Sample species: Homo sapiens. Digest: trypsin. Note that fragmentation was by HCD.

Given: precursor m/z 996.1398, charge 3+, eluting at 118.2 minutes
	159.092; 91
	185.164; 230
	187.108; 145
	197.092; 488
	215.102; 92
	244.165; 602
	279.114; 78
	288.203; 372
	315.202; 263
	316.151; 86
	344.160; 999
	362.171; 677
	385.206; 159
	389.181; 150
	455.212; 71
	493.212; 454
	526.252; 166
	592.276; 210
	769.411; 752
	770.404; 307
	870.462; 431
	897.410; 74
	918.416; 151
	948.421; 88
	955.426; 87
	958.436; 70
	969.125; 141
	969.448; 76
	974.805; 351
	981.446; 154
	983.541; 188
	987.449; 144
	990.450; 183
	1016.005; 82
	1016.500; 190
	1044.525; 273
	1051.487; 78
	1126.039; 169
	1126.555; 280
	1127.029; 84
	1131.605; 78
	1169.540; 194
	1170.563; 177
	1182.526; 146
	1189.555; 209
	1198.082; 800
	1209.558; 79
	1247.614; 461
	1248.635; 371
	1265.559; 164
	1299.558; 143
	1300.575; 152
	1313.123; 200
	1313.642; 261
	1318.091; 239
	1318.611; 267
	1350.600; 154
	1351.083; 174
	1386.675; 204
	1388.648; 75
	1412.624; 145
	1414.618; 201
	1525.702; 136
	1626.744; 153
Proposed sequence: (+42.01)-ATFMVGSYGPRPEEYEFLTPVEEAPK (prob. 90%)
Monoisotopic mass: 2985.4106 Da
Intensity explained: 58%
Bonds covered: 13 of 25
Protein: Rho GDP-dissociation inhibitor 2 (ARHGDIB, P52566)
Residues: 139-164
Protein's organism: Homo sapiens
Residues whose order the peaks leave open: A1-T2, G6-S7, P10-R11, P12-F17, P20-E23, P25-K26
Assigned peaks:
187.108: a2
197.092: b2-H2O
215.102: b2
244.165: y2
279.114: FM internal
315.202: y3
344.160: b3-H2O
362.171: b3
385.206: y7++
455.212: PVEE internal
493.212: b4
526.252: PVEEA internal
592.276: b5
769.411: y7
870.462: y8
983.541: y9
990.450: parent-NH3+++
1016.005: y17++
1016.500: y17++ 13C
1044.525: y18++
1126.039: y19++
1189.555: y21-NH3++
1198.082: y21++
1209.558: b11
1247.614: y22++
1313.123: y23++
1386.675: y24++